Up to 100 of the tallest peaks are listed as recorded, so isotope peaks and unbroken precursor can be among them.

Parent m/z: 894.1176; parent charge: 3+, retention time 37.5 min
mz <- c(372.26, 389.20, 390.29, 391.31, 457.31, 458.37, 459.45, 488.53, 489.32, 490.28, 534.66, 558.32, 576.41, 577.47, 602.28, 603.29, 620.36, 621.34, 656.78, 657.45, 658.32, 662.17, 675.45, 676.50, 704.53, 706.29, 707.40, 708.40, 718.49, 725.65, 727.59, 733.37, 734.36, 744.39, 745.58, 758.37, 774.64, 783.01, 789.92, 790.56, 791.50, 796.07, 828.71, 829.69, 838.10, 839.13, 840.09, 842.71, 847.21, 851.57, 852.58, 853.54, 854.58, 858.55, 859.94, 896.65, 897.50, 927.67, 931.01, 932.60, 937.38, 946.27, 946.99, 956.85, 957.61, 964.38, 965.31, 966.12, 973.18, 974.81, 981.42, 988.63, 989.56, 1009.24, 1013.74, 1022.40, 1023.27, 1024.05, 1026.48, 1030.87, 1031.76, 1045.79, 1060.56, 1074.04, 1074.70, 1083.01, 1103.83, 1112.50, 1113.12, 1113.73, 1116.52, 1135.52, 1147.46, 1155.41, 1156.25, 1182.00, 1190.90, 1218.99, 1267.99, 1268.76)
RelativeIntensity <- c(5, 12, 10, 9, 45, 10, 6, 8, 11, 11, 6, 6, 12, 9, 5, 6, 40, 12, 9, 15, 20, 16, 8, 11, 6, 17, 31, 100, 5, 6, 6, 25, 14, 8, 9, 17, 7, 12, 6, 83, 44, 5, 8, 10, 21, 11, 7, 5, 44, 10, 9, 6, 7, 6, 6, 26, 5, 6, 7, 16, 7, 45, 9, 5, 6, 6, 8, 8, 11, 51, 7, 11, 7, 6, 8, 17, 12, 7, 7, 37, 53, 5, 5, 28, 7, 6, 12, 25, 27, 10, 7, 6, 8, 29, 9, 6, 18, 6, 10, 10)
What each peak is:
b4 372.26
y4 457.31
y4 iso1 458.37
y5-NH3 603.29
y5 620.36
y5 iso1 621.34
b12^2 662.17
b13^2 718.49
y6 733.37
y6 iso1 734.36
y13^2 758.37
b14^2 783.01
y7 790.56
y7 iso1 791.50
b15-H2O^2 838.10
b15^2 847.21
b16^2 896.65
b17^2 946.27
b18^2 974.81
y9 988.63
y9 iso1 989.56
b19^2 1030.87
y19^2 1074.04
b20^2 1112.50
y10 1116.52
y20^2 1155.41
y21^2 1190.90
b23^2 1267.99
Best hit: DGQAYTTQDADRIEQVVGLYPNVK [confident, 99%]
Elemental formula: C116H182N32O41
Backbone bonds with an ion: 14 of 23
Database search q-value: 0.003
Protein match: Protein transporter, outer bacterial membrane secretin (Secretin) family (MXAN_3106, Q1D7R4)
Precursor neutral mass: 2679.331 Da
Residues the ladder does not order: D1-Q3, T6-D11, P21-V23

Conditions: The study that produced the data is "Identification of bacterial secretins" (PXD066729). Conditions of this sample: organism: Myxococcus xanthus; strain: DK1622; material: cell envelope. The digestion used trypsin. Instrument: LTQ Orbitrap Elite; fragmentation: CID. MS2 resolution: low (0.5 m/z tolerance).